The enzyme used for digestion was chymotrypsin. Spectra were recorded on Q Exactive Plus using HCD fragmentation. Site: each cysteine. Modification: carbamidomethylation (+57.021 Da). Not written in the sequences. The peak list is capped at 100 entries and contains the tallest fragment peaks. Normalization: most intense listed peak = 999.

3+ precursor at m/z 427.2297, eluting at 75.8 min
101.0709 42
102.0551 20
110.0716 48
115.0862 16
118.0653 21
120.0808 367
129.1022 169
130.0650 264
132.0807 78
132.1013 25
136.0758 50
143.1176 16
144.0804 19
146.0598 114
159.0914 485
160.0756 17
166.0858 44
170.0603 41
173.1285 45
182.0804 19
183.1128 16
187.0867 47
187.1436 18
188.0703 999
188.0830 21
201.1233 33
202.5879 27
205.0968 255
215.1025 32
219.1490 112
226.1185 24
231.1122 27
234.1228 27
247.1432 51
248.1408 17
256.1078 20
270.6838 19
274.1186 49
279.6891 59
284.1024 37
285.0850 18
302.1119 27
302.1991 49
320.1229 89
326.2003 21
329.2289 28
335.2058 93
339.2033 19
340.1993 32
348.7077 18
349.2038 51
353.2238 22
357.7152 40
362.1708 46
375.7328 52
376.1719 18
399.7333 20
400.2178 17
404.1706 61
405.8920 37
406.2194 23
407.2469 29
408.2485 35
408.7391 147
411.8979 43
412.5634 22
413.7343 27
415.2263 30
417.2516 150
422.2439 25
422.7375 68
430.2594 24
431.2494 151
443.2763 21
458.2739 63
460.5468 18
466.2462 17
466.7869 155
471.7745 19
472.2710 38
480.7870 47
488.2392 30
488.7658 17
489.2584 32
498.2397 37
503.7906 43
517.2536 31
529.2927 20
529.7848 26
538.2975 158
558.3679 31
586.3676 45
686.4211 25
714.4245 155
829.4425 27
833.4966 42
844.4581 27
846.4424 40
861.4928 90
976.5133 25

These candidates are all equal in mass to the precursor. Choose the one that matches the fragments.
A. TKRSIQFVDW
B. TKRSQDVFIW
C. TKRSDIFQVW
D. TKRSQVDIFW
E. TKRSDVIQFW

Chosen: A (TKRSIQFVDW). Matching b and y ions: 9 for A, 2 for B, 4 for C, 2 for D and 2 for E.

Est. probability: 99%
Peak assignments:
W immonium: 159.0914
F immonium: 120.0808
y1: 205.0968
b9^2+: 538.2975
b6: 714.4245
b7^2+: 431.2494
b7: 861.4928
y2: 320.1229
b7-NH3^2+: 422.7375
b6-NH3^2+: 349.2038
y1-H2O: 187.0867
b8^2+: 480.7870
int. FVD: 362.1708
b5: 586.3676
Q immonium: 101.0709
a7: 833.4966
b6^2+: 357.7152
b8-NH3^2+: 472.2710
a5: 558.3679
y8-NH3^2+: 517.2536
b7-NH3: 844.4581
y2-H2O: 302.1119
b9-NH3^2+: 529.7848
b7-H2O^2+: 422.2439
b9-H2O^2+: 529.2927
b8-H2O^2+: 471.7745
b6-H2O^2+: 348.7077